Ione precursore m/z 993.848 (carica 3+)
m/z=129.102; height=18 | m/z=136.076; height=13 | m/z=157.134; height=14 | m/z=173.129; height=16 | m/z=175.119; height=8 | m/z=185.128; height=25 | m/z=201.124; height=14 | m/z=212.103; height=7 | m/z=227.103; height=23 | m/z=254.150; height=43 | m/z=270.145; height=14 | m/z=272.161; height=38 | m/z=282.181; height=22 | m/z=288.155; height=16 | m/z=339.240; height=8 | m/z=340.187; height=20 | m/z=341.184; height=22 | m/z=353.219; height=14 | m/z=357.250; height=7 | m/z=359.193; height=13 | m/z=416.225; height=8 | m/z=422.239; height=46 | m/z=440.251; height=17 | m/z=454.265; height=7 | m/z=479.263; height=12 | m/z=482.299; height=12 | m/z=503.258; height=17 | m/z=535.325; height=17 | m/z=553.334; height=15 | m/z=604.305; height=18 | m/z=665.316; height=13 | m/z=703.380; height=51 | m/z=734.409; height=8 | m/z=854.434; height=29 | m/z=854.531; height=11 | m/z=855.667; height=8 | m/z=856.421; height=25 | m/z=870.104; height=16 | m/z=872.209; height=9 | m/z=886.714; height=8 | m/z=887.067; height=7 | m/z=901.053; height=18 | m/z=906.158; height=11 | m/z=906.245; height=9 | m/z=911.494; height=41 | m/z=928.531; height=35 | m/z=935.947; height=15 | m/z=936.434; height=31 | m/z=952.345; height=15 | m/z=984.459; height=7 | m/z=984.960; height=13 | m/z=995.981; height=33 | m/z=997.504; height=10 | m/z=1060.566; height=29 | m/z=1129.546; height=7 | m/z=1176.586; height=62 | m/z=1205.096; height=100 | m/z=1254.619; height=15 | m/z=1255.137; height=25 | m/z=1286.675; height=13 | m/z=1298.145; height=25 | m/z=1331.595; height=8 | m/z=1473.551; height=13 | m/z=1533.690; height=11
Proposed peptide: LASISVGPSSSTTTTTTTTEQPKPMVQTK (prob. 0.90)
Chemical formula: C125H215N33O48S | Calculated monoisotopic mass: 2978.5118 Da | Protein match: Mitogen-activated protein kinase kinase kinase 1 (MAP3K1, Q13233) | Species: Homo sapiens | Measured neutral mass: 2978.522 Da | Order not shown by the fragments: L1-A2, P8-S11, T19-Q21, P22-K23, P24-K29
Identified fragments: y6 at 703.380; y8 at 928.531; y11 at 1286.675; y18^2 at 997.504; y22^2 at 1176.586; y23^2 at 1205.096; y24^2 at 1254.619; y25^2 at 1298.145; b2 at 185.128; b3 at 272.161; y1-18 at 129.102; y3-17 at 359.193; y8-17 at 911.494; b3-18 at 254.150; b5-18 at 454.265; b6-18 at 553.334; a2 at 157.134; int(SI-28) at 173.129; int(SI) at 201.124; int(SIS-18) at 270.145; int(SIS) at 288.155; int(SVGP) at 341.184

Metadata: Origin (species): Homo sapiens. Protease: trypsin. Fragmentation: HCD.